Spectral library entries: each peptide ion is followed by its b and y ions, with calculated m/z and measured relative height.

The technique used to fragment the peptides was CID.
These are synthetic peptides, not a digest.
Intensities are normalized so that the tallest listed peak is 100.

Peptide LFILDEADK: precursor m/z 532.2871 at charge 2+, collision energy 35
231.613 1 y4^2
261.160 40 b2
262.140 6 y2
333.177 1 y3
374.244 16 b3
402.211 4 y7^2
462.219 3 y4
475.745 2 y8^2
487.328 7 b4
577.246 19 y5
602.355 2 b5
690.330 39 y6
731.397 1 b6
802.435 2 b7
803.415 100 y7
917.461 2 b8
950.483 4 y8

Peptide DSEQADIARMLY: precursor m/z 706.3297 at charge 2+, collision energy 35
295.165 5 y2
332.109 1 b3
426.206 5 y3
441.231 1 y7^2
460.167 2 b4
476.750 1 y8^2
493.731 27 b9^2
531.205 4 b5
540.779 1 y9^2
559.251 35 b10^2
582.307 12 y4
605.300 2 y10^2
615.793 100 b11^2
646.231 3 b6
648.816 1 y11^2
653.344 14 y5
759.316 9 b7
766.428 5 y6
830.353 9 b8
881.455 7 y7
952.492 4 y8
986.454 18 b9
1080.551 2 y9
1117.494 38 b10
1209.593 1 y10
1230.578 9 b11

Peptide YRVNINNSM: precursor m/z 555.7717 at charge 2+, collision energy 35
237.090 26 y2
267.145 5 b4^2
320.172 19 b2
323.687 1 b5^2
351.133 8 y3
380.709 3 b6^2
419.240 8 b3
437.730 11 b7^2
465.176 53 y4
474.240 3 y8^2
481.246 100 b8^2
533.283 31 b4
578.260 10 y5
646.367 81 b5
692.303 4 y6
760.410 31 b6
791.372 15 y7
874.453 49 b7
947.473 1 y8
961.485 33 b8

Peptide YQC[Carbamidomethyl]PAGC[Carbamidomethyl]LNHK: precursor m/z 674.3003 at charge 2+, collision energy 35
284.172 2 y2
292.129 22 b2
336.168 1 y5^2
398.215 3 y3
400.198 2 y7^2
448.724 2 y8^2
452.160 33 b3
511.299 5 y4
528.739 59 y9^2
549.213 1 b4
592.769 3 y10^2
601.247 3 b10^2
620.250 5 b5
728.351 12 y6
799.388 4 y7
837.302 3 b7
896.441 100 y8
950.386 3 b8
1056.471 54 y9
1064.429 3 b9
1184.530 1 y10
1201.488 4 b10

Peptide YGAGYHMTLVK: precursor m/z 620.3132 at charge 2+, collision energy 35
221.092 18 b2
246.181 9 y2
292.129 7 b3
296.180 1 y5^2
325.140 1 b6^2
349.151 9 b4
359.265 8 y3
364.710 6 y6^2
441.184 4 b8^2
446.241 4 y7^2
460.313 21 y4
474.752 35 y8^2
497.726 4 b9^2
510.271 100 y9^2
512.214 16 b5
538.781 87 y10^2
547.260 7 b10^2
591.353 44 y5
649.273 30 b6
728.412 93 y6
780.313 19 b7
881.361 14 b8
891.476 28 y7
948.497 52 y8
994.445 30 b9
1019.534 14 y9
1076.556 11 y10
1093.514 86 b10

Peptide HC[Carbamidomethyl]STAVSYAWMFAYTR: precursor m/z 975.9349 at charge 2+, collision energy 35
298.097 45 b2
385.129 12 b3
439.230 13 y3
486.177 17 b4
489.211 7 b9^2
510.267 22 y4
523.250 20 y8^2
557.214 19 b5
648.298 19 y10^2
656.282 47 b6
657.336 48 y5
733.350 88 y12^2
743.314 26 b7
783.874 54 y13^2
788.376 96 y6
827.390 11 y14^2
838.355 26 b14^2
906.377 61 b8
907.405 100 y15^2
1045.492 25 y8
1163.494 38 b10
1208.556 38 y9
1294.534 13 b11
1295.588 95 y10
1394.656 45 y11
1441.603 16 b12
1465.693 33 y12
1512.640 21 b13
1566.741 15 y13
1653.773 54 y14
1675.703 9 b14
1776.751 27 b15